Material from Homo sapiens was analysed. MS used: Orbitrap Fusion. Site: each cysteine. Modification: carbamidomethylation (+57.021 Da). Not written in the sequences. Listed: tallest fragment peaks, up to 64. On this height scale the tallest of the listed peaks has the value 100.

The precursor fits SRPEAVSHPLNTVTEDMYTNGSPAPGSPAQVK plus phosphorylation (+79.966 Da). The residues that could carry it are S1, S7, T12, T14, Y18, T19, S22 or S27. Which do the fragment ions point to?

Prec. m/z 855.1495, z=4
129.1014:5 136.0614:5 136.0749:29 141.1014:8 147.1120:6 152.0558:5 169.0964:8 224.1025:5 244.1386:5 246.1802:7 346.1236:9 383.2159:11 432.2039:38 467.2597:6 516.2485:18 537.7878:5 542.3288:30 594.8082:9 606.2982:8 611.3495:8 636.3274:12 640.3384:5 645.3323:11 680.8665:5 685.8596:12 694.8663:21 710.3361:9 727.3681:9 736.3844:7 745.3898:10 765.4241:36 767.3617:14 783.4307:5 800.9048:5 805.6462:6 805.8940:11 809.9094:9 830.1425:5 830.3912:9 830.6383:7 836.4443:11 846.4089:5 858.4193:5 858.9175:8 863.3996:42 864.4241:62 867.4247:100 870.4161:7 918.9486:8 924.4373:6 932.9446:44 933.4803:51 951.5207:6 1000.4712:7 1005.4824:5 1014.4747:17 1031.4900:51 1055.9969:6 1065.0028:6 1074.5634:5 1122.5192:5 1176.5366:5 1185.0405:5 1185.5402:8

Result: site S27, SRPEAVSHPLNTVTEDMYTNGSPAPGS(+79.97)PAQVK. With the modification on S27 there is a fit to y8++ at 432.2039, y8+ at 863.3996 and y10+ at 1031.4900; with it on S22 there is not. Ion evidence (y8++ at 432.2039, y8+ at 863.3996 and y10+ at 1031.4900) fits S27, not T19. With the modification on S27 there is a fit to y8++ at 432.2039, y8+ at 863.3996 and y10+ at 1031.4900; with it on Y18 there is not.

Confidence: 99%
Fragment matches: 129.1014 -> y1-H2O+ | 136.0749 -> immonium Y | 141.1014 -> internal-PA-CO | 147.1120 -> y1+ | 169.0964 -> internal-PA | 244.1386 -> b2+ | 246.1802 -> y2+ | 346.1236 -> internal-TED | 383.2159 -> y8-H3PO4++ | 432.2039 -> y8++ | 467.2597 -> y10-H3PO4++ | 516.2485 -> y10++ | 537.7878 -> b10++ | 542.3288 -> y5+ | 594.8082 -> b11++ | 611.3495 -> y6-H3PO4+ | 636.3274 -> b12-H2O++ | 640.3384 -> b6+ | 645.3323 -> b12++ | 685.8596 -> b13-H2O++ | 694.8663 -> b13++ | 710.3361 -> b19+++ | 727.3681 -> b7+ | 736.3844 -> b14-H2O++ | 745.3898 -> b14++ | 765.4241 -> y8-H3PO4+ | 767.3617 -> b21+++ | 800.9048 -> b15-H2O++ | 809.9094 -> b15++ | 836.4443 -> a8+ | 858.4193 -> b16-H2O++ | 858.9175 -> b16-NH3++ | 863.3996 -> y8+ | 864.4241 -> b8+ | 867.4247 -> b16++ | 924.4373 -> b17-NH3++ | 932.9446 -> b17++ | 1014.4747 -> b18++ | 1031.4900 -> y10+ | 1055.9969 -> b19-H2O++ | 1065.0028 -> b19++ | 1074.5634 -> b10+ | 1185.0405 -> b22-H2O++ | 1185.5402 -> b22-NH3++